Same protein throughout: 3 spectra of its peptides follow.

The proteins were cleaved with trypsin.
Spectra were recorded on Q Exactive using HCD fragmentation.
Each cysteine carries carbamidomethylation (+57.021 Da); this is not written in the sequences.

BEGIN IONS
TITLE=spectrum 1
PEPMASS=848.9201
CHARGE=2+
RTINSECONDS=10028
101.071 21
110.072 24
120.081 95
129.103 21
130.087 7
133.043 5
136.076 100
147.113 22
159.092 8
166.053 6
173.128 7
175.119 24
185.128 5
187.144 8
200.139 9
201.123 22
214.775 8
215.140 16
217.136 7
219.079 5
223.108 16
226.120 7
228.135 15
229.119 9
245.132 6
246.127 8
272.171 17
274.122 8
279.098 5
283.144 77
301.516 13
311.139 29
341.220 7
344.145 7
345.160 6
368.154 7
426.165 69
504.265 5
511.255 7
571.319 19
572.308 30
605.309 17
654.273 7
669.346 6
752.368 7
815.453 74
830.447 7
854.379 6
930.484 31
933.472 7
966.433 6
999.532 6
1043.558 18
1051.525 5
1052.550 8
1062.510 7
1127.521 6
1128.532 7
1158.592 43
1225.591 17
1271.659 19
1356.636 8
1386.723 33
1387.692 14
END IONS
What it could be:
1. FYDIDLDPITEEVK | 99%
Annotation:
147.113 y1
504.265 y4
605.309 y5
815.453 y7
930.484 y8
1043.558 y9
1158.592 y10
1271.659 y11
1386.723 y12
311.139 b2
426.165 b3
654.273 b5
129.103 y1-18
130.087 y1-17
283.144 a2
187.144 IT-28 internal
201.123 DI-28 internal
215.140 IT internal
229.119 DI internal
279.098 YD internal
344.145 DID internal
669.346 PITEEV internal
120.081 F immonium
136.076 Y immonium

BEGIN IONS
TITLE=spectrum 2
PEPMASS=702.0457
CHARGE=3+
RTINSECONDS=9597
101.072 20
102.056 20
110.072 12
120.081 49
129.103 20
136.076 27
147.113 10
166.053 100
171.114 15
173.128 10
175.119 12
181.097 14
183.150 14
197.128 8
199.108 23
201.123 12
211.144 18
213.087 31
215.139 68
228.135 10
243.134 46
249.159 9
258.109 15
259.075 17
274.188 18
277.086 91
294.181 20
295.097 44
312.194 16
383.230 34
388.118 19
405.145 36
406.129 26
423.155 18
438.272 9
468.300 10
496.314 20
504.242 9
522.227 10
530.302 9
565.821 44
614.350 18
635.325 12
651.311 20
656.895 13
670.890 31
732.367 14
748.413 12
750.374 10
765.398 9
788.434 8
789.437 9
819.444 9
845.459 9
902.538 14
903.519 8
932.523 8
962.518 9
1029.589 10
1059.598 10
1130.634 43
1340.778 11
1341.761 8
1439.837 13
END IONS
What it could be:
1. PTLAIIQAHNAPLVQEM(ox)NK | 99%
Annotation:
147.113 y1
199.108 b2
312.194 b3
383.230 b4
496.314 b5
1059.598 b10
530.302 b10^2
1130.634 b11
565.821 b11^2
614.350 b12^2
1340.778 b13
670.890 b13^2
1439.837 b14
129.103 y1-18
181.097 b2-18
294.181 b3-18
171.114 a2
405.145 QEM(ox) internal
438.272 PLVQ internal
101.072 Q immonium
102.056 E immonium
110.072 H immonium

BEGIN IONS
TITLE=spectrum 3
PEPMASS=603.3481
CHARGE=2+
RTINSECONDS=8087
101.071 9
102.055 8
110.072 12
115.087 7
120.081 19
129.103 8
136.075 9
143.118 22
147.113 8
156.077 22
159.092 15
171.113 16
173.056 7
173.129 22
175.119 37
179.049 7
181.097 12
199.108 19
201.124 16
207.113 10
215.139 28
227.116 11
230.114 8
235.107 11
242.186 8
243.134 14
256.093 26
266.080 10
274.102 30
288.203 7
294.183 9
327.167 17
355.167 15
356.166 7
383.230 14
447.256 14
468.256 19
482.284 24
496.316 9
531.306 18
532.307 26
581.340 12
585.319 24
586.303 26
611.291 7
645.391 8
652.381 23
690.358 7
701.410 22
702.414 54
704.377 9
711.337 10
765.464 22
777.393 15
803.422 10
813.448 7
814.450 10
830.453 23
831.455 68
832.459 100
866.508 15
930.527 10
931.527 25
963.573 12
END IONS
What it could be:
1. LEPTLAIIQAH | 99%
Annotation:
156.077 y1
227.116 y2
355.167 y3
468.256 y4
581.340 y5
652.381 y6
765.464 y7
383.230 y7^2
866.508 y8
963.573 y9
482.284 y9^2
243.134 b2
215.139 a2
496.316 PTLAI internal
101.071 Q immonium
102.055 E immonium
110.072 H immonium

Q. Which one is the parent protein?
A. Monofunctional C1-tetrahydrofolate synthase, mitochondrial (MTHFD1L, A0A8V0XSP4, Gallus gallus).

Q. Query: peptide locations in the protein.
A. LEPTLAIIQAH (60-70), PTLAIIQAHNAPLVQEMNK (62-80), FYDIDLDPITEEVK (923-936).

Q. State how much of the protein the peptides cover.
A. 35 of 939 residues covered (4%).